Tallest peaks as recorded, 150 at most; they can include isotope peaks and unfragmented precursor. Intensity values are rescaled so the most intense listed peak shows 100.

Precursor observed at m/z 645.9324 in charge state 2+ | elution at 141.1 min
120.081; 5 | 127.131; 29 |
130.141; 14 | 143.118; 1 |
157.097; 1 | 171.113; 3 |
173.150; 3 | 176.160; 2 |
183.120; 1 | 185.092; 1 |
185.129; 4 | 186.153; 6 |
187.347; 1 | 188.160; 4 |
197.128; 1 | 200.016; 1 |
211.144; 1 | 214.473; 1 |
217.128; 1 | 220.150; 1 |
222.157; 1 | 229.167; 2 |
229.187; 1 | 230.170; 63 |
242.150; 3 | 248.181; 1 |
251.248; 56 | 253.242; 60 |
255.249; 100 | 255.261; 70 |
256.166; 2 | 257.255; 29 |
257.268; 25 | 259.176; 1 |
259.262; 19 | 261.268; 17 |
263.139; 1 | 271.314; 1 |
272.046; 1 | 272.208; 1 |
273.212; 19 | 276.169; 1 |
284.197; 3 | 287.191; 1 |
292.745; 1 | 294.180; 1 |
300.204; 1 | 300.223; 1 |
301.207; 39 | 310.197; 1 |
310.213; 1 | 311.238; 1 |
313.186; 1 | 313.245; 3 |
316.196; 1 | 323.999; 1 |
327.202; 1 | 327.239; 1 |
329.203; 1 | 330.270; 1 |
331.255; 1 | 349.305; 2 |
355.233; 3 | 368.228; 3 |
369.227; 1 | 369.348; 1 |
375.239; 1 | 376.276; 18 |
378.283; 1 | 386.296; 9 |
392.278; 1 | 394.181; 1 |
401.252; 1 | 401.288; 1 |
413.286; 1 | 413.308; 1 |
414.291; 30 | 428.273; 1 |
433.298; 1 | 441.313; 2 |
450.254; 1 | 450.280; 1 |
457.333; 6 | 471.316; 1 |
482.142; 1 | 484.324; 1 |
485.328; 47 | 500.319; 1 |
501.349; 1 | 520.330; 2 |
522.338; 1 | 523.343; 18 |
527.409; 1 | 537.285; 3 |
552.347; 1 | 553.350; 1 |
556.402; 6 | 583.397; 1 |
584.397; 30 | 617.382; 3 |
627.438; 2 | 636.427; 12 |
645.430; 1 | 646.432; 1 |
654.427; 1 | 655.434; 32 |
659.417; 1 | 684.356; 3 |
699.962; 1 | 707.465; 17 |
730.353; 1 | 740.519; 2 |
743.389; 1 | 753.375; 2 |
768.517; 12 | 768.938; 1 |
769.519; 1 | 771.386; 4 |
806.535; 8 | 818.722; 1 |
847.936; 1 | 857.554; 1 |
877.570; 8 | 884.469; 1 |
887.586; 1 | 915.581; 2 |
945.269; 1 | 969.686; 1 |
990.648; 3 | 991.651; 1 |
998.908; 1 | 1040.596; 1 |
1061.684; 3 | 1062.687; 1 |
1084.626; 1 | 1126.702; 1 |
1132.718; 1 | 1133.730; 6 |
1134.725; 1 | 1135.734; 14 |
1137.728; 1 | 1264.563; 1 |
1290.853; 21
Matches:
1. (tmt)-ALAVALFK(tmt) [99%]
Molecular formula: C57[13C]8H109N11[15N]2O13
Calculated mass: 1289.8477 Da
Precursor error: +2.0 ppm
Matched intensity: 47%
Bonds covered: 7 of 7
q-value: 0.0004
Protein match: Cathepsin K (A0A3Q2DBK8)
Location: 238-245
Taxon: Cyprinodon variegatus
Precursor neutral mass: 1289.850 Da
Stretches of unproven order: none
Identified fragments: tag ion (230.170) | b3 (485.328) | b1 (301.207) | b5 (655.434) | b2 (414.291) | b4 (584.397) | reporter (127.131) | precursor (1290.853) | a1 (273.212) | y2 (523.343) | y1 (376.276) | y4 (707.465) | reporter (130.141) | b6 (768.517) | y3 (636.427) | a2 (386.296) | y6 (877.570) | y5 (806.535) | a3 (457.333) | a4 (556.402) | imm. F (120.081) | int. LAV (284.197) | int. AVA (242.150) | y7 (990.648) | int. LAVA (355.233) | a6 (740.519) | b7 (915.581) | a5 (627.438) | a7 (887.586) | b6 isotope (769.519) | y7 isotope (991.651)
Probable second peptide in the scan: (tmt)-GYSFSLTTFSPSGK(tmt) (3+, m/z 646.35): y2 (433.298) | b2 (450.254) | y3 (520.330) | b3 (537.285) | y4 (617.382) | b4 (684.356) | b5 (771.386) | b6 (884.469)

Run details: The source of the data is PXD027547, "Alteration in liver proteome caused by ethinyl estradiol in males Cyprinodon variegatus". Organism(s): Cyprinodon variegatus. Sample details: run type: fraction series; material: liver; sex: male; TMT mix: 5 ethinyl estradiol 100 ng/L pools and 5 solvent control (DMSO) pools; time: 7 days exposure. The protein sample was treated with trypsin for digestion. For these measurements the instrument was LTQ Orbitrap Elite.